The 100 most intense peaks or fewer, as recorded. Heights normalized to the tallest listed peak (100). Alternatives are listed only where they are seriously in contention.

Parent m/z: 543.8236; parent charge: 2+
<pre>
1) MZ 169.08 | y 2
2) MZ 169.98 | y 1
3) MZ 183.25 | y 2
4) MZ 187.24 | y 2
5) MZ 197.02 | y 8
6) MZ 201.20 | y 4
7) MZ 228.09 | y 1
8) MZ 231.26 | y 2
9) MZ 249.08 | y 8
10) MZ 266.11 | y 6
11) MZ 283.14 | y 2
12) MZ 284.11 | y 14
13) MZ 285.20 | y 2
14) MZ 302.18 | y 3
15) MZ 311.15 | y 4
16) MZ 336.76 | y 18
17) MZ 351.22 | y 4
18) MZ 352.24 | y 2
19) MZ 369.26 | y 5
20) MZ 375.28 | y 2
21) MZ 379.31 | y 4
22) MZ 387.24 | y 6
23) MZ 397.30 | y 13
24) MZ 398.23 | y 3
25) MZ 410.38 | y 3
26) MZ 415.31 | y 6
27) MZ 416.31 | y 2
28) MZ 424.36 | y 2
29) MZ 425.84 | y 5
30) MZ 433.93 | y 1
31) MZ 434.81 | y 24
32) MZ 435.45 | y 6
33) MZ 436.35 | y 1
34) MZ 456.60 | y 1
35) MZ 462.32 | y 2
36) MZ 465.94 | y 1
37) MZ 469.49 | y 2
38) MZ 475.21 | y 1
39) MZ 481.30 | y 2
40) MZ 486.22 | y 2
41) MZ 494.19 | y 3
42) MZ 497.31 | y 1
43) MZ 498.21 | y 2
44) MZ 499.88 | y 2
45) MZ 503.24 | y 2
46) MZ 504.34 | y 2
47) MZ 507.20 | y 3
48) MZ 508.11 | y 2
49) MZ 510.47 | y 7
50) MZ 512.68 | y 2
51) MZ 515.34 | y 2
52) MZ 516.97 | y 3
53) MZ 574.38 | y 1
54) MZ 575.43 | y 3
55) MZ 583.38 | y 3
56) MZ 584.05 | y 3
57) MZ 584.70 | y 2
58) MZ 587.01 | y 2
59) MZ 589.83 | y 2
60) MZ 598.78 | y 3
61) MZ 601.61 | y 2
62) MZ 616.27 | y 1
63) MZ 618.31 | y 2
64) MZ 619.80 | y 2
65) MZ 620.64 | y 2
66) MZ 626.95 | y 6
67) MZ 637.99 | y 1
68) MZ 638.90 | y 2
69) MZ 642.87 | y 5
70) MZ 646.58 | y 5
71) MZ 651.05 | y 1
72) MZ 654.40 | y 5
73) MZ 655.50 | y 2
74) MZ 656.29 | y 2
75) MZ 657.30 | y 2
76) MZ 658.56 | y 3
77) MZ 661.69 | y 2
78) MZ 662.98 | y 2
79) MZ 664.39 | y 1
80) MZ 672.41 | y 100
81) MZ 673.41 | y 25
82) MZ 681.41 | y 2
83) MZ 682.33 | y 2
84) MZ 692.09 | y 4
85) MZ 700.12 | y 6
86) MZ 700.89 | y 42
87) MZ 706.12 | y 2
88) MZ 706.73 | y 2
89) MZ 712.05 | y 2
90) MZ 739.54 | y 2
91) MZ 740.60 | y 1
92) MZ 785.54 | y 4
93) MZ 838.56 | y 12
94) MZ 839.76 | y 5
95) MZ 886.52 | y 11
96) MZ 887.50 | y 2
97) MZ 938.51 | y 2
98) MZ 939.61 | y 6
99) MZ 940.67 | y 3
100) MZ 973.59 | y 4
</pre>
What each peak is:
y2: 249.08
y5: 575.43
y6: 672.41
y6²⁺: 336.76
y7: 785.54
y8: 886.52
y9: 973.59
b2: 201.20
b3: 302.18
b4: 415.31
b7: 739.54
b8: 838.56
b9: 939.61
y6-H2O: 654.40
y8-H2O²⁺: 434.81
b3-H2O: 284.11
b4-H2O: 397.30
a4: 387.24
b4-H2O+i: 398.23
b4+i: 416.31
y6-H2O+i: 655.50
y6+i: 673.41
b8+i: 839.76
y8+i: 887.50
b9+i: 940.67
Match: ISTIPKVVTE (prob. 99%)
Modifications: none | Mass error: -0.5 ppm | Matched intensity: 56% | Species: Schizosaccharomyces pombe | Measured neutral mass: 1085.633 Da

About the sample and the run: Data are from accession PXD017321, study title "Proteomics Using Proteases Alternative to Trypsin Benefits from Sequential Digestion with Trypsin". Taxon: Schizosaccharomyces pombe OY26. Experimental condition: strain: oy26; material: whole cell lysate; extract: in-gel digest with GluC. Digest: Glu-C. Measured on LTQ Orbitrap Elite (CID). Fragment tolerance: 0.5 m/z.